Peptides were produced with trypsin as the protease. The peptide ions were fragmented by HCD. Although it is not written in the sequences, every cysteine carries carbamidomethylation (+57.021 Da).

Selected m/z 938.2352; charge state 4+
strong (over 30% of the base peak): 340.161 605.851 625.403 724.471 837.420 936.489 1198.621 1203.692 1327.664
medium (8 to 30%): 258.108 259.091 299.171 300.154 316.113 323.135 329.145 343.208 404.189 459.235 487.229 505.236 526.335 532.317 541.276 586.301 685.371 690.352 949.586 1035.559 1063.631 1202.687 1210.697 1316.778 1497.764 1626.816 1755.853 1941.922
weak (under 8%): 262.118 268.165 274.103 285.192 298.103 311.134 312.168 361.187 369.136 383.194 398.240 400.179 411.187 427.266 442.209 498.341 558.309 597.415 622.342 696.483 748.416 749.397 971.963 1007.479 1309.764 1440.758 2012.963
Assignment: no reliable match